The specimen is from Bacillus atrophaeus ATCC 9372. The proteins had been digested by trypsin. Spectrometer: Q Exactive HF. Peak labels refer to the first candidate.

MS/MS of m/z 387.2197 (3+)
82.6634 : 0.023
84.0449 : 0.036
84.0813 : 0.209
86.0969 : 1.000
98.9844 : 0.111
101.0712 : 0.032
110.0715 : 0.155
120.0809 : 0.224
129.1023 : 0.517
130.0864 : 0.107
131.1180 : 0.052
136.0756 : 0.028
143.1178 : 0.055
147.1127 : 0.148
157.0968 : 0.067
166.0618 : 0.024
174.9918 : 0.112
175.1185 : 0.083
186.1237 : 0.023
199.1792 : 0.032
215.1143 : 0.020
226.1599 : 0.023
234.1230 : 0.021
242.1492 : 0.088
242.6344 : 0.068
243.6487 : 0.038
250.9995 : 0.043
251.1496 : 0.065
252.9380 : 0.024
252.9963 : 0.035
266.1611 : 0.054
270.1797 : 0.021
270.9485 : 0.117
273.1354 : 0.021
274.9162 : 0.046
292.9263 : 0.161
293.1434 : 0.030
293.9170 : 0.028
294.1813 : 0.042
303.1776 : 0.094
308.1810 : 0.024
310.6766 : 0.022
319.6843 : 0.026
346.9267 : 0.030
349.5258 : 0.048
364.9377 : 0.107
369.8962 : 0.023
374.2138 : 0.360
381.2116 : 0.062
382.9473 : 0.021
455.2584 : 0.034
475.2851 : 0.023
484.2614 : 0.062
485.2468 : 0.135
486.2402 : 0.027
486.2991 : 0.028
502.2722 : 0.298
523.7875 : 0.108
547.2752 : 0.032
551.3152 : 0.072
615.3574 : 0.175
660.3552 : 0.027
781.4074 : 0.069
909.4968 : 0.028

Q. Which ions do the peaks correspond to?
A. {"147.1127": "y1", "294.1813": "y2", "381.2116": "y3", "551.3152": "y5", "781.4074": "y7", "909.4968": "y8", "455.2584": "y8++", "523.7875": "y9++", "349.5258": "y9+++", "251.1496": "b2", "129.1023": "y1-H2O", "130.0864": "y1-NH3", "84.0449": "imm(E-H2O)", "84.0813": "imm(K-NH3)", "86.0969": "imm(L/I)", "110.0715": "imm(H)", "120.0809": "imm(F)"}

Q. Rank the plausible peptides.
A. LHKTEGLSFK
Reliability: very strong
Alternative assignments: none
Further peaks fit a co-eluting peptide: GVIQAAGR (2+), giving b2 157.0968, y1 175.1185, b3 270.1797, y3 303.1776, y4 374.2138, y5 502.2722, y6 615.3574